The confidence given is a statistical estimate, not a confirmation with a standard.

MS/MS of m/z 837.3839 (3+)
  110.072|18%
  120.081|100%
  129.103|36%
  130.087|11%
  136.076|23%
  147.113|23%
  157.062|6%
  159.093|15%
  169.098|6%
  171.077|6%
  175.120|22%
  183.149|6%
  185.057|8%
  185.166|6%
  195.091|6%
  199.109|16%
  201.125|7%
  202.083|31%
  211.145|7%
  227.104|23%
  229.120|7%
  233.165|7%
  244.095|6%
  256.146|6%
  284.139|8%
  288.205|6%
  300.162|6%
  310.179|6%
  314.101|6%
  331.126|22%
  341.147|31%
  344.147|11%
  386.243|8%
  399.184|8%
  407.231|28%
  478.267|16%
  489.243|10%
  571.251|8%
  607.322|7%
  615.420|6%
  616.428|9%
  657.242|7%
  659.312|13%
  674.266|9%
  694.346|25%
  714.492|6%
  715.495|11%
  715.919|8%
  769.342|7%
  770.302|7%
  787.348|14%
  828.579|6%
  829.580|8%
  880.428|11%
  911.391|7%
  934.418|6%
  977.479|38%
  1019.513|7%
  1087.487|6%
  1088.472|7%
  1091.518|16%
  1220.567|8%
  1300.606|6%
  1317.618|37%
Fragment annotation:
147.113	y1
310.179	y2
407.231	y3
478.267	y4
694.346	y6
880.428	y7
977.479	y8
489.243	y8(2+)
1091.518	y9
1220.567	y10
1317.618	y11
659.312	y11(2+)
202.083	b2
331.126	b3
674.266	b6
787.348	b7
934.418	b8
129.103	y1-H2O
130.087	y1-NH3
185.057	b2-NH3
314.101	b3-NH3
657.242	b6-NH3
769.342	b7-H2O
169.098	internal AP
199.109	internal PE-CO
201.125	internal LD-CO
227.104	internal PE
229.120	internal LD
244.095	internal NE
256.146	internal PW-CO
284.139	internal PW
341.147	internal PEN
344.147	internal LDD
571.251	internal PWSEA
120.081	imm. F
136.076	imm. Y
159.093	imm. W
Call: SNELDDLFSTAPENPWSEAPYK
P(correct): 99%
Modified residues: none | Formula: C112H160N26O40 | Error: +0.5 ppm | Share of listed intensity explained: 76% | Bond coverage: 15 of 21 | Order not shown by the fragments: S1-N2, L4-D6, S9-A11, S17-E18

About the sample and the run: Protease used: trypsin. Note that fragmentation was by HCD.